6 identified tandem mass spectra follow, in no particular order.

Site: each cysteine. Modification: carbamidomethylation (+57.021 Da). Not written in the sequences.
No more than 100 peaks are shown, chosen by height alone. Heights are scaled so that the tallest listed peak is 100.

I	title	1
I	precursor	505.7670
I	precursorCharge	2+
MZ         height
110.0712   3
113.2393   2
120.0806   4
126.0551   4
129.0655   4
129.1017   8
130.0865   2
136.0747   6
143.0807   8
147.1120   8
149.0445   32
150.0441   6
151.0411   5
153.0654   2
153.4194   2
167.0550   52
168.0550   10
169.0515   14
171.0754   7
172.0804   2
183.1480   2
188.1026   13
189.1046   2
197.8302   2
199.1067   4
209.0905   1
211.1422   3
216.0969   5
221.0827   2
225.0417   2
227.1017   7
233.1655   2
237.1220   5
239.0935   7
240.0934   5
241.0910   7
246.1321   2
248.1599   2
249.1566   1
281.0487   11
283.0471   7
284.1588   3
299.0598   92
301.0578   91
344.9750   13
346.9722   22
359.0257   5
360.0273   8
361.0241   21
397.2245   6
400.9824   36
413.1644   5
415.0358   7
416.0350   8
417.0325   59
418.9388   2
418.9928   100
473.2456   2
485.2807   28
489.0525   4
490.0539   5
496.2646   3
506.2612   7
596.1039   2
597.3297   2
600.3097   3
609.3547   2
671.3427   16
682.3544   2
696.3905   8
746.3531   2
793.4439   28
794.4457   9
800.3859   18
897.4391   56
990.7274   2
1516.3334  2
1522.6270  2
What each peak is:
485.2807 y4
600.3097 y5
671.3427 y6
800.3859 y7
897.4391 y8
211.1422 b2
183.1480 a2
Peptide call: IPEADPNVR (90%)
Backbone bonds with an ion: 5 of 8
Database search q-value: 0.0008
Species: Flavobacterium johnsoniae
Observed mass: 1009.519 Da

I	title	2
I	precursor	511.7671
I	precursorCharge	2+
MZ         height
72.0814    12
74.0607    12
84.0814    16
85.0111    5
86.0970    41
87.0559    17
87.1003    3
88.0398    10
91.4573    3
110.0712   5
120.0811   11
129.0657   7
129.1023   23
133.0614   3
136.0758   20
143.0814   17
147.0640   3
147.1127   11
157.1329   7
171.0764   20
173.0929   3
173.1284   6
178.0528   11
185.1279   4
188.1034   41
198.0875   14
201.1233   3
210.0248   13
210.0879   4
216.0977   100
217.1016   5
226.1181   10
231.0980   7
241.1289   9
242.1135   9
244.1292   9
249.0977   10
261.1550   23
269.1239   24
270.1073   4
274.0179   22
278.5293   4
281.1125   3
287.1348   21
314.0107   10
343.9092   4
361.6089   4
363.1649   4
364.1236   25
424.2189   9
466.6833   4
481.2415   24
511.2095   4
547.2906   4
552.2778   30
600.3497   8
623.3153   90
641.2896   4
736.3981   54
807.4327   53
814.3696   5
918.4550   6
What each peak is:
147.1127 y1
261.1550 y2
424.2189 y3
481.2415 y4
552.2778 y5
623.3153 y6
736.3981 y7
807.4327 y8
216.0977 b2
287.1348 b3
129.1023 y1-H2O
244.1292 y2-NH3
198.0875 b2-H2O
269.1239 b3-H2O
270.1073 b3-NH3
87.0559 a1
188.1034 a2
129.0657 internal AG
143.0814 internal AA
157.1329 internal AI-CO
173.0929 internal TA
185.1279 internal AI
363.1649 internal AAGY
74.0607 imm T
84.0814 imm K-NH3
86.0970 imm L/I
136.0758 imm Y
87.1003 imm L/I isotope
217.1016 b2 isotope
Peptide call: NTAIAAGYNK (99%)
Backbone bonds with an ion: 8 of 9
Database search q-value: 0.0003
Species: Flavobacterium johnsoniae
Observed mass: 1021.520 Da

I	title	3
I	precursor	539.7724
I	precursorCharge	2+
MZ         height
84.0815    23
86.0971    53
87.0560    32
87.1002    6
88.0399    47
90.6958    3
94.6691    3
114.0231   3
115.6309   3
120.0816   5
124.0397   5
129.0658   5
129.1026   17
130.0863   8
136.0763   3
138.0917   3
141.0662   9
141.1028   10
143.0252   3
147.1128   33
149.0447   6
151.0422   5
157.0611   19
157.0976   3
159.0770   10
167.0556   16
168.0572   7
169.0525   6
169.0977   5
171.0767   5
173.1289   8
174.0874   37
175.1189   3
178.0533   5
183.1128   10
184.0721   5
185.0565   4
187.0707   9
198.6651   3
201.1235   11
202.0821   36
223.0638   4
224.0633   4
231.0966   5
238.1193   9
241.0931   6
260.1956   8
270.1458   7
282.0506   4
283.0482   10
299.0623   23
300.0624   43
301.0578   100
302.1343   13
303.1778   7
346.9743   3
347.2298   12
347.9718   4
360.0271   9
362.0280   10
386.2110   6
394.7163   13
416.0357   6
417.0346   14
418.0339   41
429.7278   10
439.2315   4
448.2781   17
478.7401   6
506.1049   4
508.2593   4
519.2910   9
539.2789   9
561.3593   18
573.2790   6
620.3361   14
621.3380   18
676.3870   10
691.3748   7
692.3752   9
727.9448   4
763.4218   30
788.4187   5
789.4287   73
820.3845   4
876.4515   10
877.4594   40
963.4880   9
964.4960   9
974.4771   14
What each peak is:
147.1128 y1
260.1956 y2
347.2298 y3
448.2781 y4
561.3593 y5
676.3870 y6
763.4218 y7
877.4594 y8
439.2315 y8^2+
964.4960 y9
202.0821 b2
129.1026 y1-H2O
130.0863 y1-NH3
184.0721 b2-H2O
185.0565 b2-NH3
87.0560 a1
174.0874 a2
84.0815 imm K-NH3
86.0971 imm L/I
88.0399 imm D
87.1002 imm L/I isotope
Peptide call: NSNSDLTSLK (99%)
Backbone bonds with an ion: 9 of 9
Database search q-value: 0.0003
Species: Flavobacterium johnsoniae
Observed mass: 1077.530 Da

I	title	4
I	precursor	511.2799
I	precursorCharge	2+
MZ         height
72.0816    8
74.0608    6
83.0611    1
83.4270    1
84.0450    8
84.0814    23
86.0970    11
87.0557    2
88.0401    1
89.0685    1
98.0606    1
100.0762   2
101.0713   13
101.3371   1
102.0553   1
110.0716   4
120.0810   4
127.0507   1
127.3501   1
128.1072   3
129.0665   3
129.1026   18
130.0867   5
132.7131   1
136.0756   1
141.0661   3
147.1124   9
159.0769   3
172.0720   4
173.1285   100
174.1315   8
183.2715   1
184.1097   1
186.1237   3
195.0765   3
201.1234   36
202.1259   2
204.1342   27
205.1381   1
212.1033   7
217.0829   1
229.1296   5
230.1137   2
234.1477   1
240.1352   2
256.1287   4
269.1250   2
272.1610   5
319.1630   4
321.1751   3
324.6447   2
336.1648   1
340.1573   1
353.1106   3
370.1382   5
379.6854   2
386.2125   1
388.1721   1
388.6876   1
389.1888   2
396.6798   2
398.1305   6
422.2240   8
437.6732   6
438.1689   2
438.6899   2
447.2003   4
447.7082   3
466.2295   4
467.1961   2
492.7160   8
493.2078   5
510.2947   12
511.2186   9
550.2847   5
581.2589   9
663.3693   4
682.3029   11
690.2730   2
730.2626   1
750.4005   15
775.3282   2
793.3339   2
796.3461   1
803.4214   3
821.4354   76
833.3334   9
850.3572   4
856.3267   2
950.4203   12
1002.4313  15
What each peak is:
147.1124 y1
234.1477 y2
321.1751 y3
422.2240 y4
550.2847 y5
663.3693 y6
750.4005 y7
821.4354 y8
201.1234 b2
272.1610 b3
129.1026 y1-H2O
130.0867 y1-NH3
803.4214 y8-H2O
74.0608 a1
173.1285 a2
141.0661 internal AS-H2O
159.0769 internal AS
212.1033 internal QT-H2O
230.1137 internal QT
72.0816 imm V
84.0450 imm Q-NH3
84.0814 imm K-NH3
86.0970 imm L/I
101.0713 imm Q
174.1315 a2 isotope
202.1259 b2 isotope
Peptide call: TVASLQTSSK (99%)
Backbone bonds with an ion: 8 of 9
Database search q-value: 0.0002
Observed mass: 1020.545 Da

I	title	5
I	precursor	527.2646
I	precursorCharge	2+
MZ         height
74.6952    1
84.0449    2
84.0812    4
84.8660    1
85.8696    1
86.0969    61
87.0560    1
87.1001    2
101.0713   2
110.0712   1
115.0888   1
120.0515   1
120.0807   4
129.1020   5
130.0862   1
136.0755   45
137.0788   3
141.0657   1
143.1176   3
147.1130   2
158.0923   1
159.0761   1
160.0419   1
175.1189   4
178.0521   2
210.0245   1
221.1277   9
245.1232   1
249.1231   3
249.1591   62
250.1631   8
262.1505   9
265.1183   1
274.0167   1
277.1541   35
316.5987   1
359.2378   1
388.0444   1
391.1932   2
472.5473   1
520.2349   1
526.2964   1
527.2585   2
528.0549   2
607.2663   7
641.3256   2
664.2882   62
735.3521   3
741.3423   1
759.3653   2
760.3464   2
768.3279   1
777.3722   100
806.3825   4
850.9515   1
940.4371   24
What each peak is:
175.1189 y1
262.1505 y2
391.1932 y3
520.2349 y4
607.2663 y5
664.2882 y6
777.3722 y7
940.4371 y8
277.1541 b2
158.0923 y1-NH3
245.1232 y2-NH3
759.3653 y7-H2O
760.3464 y7-NH3
249.1591 a2
84.0449 imm E-H2O
86.0969 imm L/I
136.0755 imm Y
87.1001 imm L/I isotope
137.0788 imm Y isotope
250.1631 a2 isotope
Peptide call: IYLGSEESR (99%)
Backbone bonds with an ion: 8 of 8
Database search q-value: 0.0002
Species: Flavobacterium johnsoniae
Observed mass: 1052.515 Da

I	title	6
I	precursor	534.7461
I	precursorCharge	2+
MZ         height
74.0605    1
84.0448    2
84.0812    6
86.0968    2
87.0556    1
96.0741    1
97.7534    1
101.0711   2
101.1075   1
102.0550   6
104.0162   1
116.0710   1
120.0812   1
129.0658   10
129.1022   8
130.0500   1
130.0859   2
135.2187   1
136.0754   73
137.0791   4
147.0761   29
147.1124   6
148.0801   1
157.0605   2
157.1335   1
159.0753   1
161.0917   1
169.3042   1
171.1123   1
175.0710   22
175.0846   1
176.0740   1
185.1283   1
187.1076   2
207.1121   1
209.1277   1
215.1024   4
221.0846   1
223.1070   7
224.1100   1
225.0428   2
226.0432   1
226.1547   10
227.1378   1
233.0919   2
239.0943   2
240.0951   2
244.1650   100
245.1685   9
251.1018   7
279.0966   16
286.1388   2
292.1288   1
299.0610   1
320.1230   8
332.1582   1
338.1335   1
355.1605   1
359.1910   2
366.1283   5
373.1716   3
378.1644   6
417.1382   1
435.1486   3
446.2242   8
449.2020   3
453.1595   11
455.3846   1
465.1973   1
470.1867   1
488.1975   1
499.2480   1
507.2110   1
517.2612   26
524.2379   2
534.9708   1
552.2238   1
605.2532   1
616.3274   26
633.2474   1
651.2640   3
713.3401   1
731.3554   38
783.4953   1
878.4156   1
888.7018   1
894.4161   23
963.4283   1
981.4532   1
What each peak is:
147.1124 y1
244.1650 y2
359.1910 y3
446.2242 y4
517.2612 y5
616.3274 y6
731.3554 y7
894.4161 y8
981.4532 y9
175.0710 b2
338.1335 b3
453.1595 b4
552.2238 b5
129.1022 y1-H2O
130.0859 y1-NH3
226.1547 y2-H2O
227.1378 y2-NH3
499.2480 y5-H2O
713.3401 y7-H2O
963.4283 y9-H2O
157.0605 b2-H2O
320.1230 b3-H2O
435.1486 b4-H2O
605.2532 b6-H2O
147.0761 a2
524.2379 a5
159.0753 internal AS
171.1123 internal VA
187.1076 internal DV-CO
215.1024 internal DV
223.1070 internal SY-CO
233.0919 internal SY-H2O
251.1018 internal SY
279.0966 internal YD
286.1388 internal DVA
366.1283 internal SYD
373.1716 internal DVAS
378.1644 internal YDV
449.2020 internal YDVA
465.1973 internal SYDV
84.0812 imm K-NH3
101.1075 imm K
136.0754 imm Y
137.0791 imm Y isotope
148.0801 a2 isotope
176.0740 b2 isotope
224.1100 internal SY-CO isotope
245.1685 y2 isotope
Peptide call: SSYDVASDPK (99%)
Backbone bonds with an ion: 9 of 9
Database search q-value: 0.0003
Species: Flavobacterium johnsoniae
Observed mass: 1067.478 Da

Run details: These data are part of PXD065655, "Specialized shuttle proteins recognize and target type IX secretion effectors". Species of origin: Flavobacterium johnsoniae. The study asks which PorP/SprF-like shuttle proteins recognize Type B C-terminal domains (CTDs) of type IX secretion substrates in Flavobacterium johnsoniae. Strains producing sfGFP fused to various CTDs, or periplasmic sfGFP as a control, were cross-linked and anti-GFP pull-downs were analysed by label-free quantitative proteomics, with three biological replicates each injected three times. Protein cleavage by trypsin. Run on Q Exactive Plus. Where isotope peaks gave a fragment's charge, it was converted to its singly charged m/z.